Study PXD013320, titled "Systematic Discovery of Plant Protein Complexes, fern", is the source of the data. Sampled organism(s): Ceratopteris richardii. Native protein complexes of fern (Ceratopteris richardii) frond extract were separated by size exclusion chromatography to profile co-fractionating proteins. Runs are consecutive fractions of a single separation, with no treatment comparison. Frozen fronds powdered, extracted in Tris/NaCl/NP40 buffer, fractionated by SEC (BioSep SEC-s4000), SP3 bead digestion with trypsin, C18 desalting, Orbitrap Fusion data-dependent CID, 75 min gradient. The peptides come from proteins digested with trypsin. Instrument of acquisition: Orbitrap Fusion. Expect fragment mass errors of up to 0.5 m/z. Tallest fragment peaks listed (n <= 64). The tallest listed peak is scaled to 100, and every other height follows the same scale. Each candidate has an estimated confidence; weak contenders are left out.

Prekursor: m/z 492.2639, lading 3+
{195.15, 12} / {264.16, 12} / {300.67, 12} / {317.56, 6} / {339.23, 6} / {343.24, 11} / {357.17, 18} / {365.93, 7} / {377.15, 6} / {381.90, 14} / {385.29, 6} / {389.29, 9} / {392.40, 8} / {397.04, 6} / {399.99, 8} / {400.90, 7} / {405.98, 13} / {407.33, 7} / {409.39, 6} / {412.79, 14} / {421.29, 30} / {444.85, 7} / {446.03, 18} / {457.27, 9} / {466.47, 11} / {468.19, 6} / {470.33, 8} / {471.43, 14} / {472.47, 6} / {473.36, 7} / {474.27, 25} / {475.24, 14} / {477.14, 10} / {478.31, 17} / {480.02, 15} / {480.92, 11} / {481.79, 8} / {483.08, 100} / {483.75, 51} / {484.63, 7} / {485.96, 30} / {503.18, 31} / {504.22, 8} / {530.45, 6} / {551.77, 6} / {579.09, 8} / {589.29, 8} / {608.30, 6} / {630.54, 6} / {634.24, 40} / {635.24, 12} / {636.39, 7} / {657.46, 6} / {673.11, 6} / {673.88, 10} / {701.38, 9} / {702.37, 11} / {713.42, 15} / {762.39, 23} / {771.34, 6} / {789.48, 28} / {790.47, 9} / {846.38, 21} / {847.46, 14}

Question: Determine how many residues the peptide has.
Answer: Length: 14 residues.

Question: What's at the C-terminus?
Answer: K, lysine.

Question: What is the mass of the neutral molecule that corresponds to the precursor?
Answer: Mass (neutral) 1473.770 Da, computed as (m/z − 1.00728) × 3.

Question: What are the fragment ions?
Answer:
300.67 → b6(2+)
317.56 → y6(2+)
357.17 → b7(2+) or y4-NH3
381.90 → y7(2+)
421.29 → b8(2+)
503.18 → y5 or b5
634.24 → y6
635.24 → y6 M+1
673.88 → y13(2+)
713.42 → b7
762.39 → y7

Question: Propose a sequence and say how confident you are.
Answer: KAGM(ox)VPLQMELGGK
Chance of being right: 0.99

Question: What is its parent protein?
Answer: NADP-dependent glyceraldehyde-3-phosphate dehydrogenase (KP509_10G088600, A0A8T2U1G0), residues 255 to 268; the same sequence is also encoded elsewhere (other genes: 1).

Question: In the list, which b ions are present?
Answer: b6, b7 and b8.

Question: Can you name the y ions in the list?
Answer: y6, y7 and y13.

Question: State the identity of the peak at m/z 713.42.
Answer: Peak at m/z 713.42, assigned b7: the first 7 residues (KAGMVPL), charge 1+.